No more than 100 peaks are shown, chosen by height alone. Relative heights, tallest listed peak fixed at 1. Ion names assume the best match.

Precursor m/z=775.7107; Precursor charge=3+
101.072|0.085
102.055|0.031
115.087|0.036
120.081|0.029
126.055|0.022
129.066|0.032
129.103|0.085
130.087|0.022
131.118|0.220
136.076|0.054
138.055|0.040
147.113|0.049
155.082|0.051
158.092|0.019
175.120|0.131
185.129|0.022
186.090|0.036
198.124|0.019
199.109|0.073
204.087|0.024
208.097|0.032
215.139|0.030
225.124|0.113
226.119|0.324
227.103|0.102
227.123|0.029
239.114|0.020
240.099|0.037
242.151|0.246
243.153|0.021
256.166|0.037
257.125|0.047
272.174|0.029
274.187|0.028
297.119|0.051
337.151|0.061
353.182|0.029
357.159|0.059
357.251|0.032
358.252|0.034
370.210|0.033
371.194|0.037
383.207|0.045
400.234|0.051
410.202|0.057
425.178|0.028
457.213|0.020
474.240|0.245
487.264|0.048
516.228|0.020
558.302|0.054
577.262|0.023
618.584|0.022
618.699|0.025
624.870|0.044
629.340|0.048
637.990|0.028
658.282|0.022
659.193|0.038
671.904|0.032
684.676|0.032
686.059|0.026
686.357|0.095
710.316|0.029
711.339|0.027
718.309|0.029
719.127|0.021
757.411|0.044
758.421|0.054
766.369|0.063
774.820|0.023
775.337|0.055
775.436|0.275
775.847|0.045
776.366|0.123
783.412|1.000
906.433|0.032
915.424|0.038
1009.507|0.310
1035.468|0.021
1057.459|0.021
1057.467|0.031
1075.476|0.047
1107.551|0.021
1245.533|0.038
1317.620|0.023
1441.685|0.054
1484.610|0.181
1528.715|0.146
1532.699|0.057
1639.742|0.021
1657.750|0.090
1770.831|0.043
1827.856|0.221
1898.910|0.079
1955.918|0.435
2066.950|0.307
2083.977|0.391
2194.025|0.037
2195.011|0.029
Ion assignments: 783.412 -> y8, 1955.918 -> y20, 2083.977 -> y21, 226.119 -> int PQ, 1009.507 -> y10, 2066.950 -> y21-NH3, 242.151 -> b2, 1827.856 -> y18, 175.120 -> y1, 225.124 -> b2-NH3, 227.103 -> int PE, 686.357 -> y7, 1657.750 -> y16, 101.072 -> imm(Q), 1898.910 -> y19, 199.109 -> int PE-CO, 410.202 -> b4-NH3, 558.302 -> y5, 155.082 -> int PG, 400.234 -> y3, 629.340 -> y6, 487.264 -> y4, 257.125 -> int QQ, 383.207 -> y3-NH3, 1770.831 -> y17, 2194.025 -> y22-H2O, 186.090 -> int QG, 370.210 -> b3, 906.433 -> b9, 129.066 -> int GA, 102.055 -> imm(E), 2195.011 -> y22-H2O 13C, 353.182 -> b3-NH3, 227.123 -> int PQ 13C, 243.153 -> b2 13C, 198.124 -> int PQ-CO, 158.092 -> y1-NH3
Candidate: LQQGAGLESPQGQPEPGAASPQR + a sodium ion in place of a proton (+21.982 Da) (site open) - probable, 90%
Protein: Coiled-coil domain-containing protein 86 (CCDC86, Q9H6F5)
Protein positions: 72-94
Organism: Homo sapiens
Measured neutral mass: 2324.110 Da

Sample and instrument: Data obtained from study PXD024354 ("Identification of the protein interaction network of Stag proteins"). Organism: Homo sapiens. The digesting enzyme was trypsin. MS used: Q Exactive. Fragment peaks have been charge-reduced to 1+ wherever their charge could be determined.